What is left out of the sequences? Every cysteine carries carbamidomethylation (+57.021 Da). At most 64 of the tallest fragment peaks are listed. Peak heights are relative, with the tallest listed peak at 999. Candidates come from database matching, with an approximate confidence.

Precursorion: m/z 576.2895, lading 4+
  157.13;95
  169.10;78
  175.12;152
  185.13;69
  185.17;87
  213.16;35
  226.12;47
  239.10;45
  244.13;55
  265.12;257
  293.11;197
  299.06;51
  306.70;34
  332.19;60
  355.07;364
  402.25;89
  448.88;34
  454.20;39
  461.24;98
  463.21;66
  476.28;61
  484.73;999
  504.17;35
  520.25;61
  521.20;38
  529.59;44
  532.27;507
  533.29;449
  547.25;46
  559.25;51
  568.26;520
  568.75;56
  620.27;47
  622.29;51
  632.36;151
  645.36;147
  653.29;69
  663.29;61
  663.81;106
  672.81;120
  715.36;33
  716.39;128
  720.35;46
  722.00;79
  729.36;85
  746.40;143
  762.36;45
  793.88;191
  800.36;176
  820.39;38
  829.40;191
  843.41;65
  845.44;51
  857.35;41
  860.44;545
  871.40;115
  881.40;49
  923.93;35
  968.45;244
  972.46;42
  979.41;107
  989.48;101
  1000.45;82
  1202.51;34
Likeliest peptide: IVDKPGDHDHETLEAIAENAK (confidence 99%)
PTMs: none
Elemental formula: C98H156N28O36
Monoisotopic mass: 2301.1237 Da
Backbone bonds with an ion: 10 of 20
Taxon: Cricetulus griseus
Neutral mass: 2301.129 Da
Order not shown by the fragments: I1-V2, D3-K4, P5-E11, N19-K21
Annotation:
332.19 → y3
461.24 → y4
532.27 → y5
645.36 → y6
716.39 → y7
845.44 → y8
923.93 → y17^2
213.16 → b2
622.29 → b11^2
672.81 → b12^2
448.88 → b12^3
729.36 → b13^2
793.88 → b14^2
529.59 → b14^3
829.40 → b15^2
663.81 → b12-18^2
720.35 → b13-18^2
820.39 → b15-18^2
185.17 → a2
Probable co-eluting peptide: IAPAFSSMSNK, charge 2, m/z 576.79; its peaks: b2 185.13, y6 653.29, y7 800.36, y8 871.40, y9 968.45

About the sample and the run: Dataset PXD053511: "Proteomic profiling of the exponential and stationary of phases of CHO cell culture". The sample was taken from Cricetulus griseus. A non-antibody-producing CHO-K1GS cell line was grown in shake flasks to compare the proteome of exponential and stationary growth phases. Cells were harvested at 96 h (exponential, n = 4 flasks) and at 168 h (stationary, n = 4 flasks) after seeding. Conditions of this sample: strain: CHO-K1GS (non-antibody producing); material: cell pellet; medium: CD FortiCHO with 4 mM L-glutamine; treatment: cycloheximide before harvest; dose: 100 µg/ml for 5 min; time: 96 h (exponential phase). The protein sample was treated with trypsin for digestion. These are HCD spectra acquired on Orbitrap Eclipse.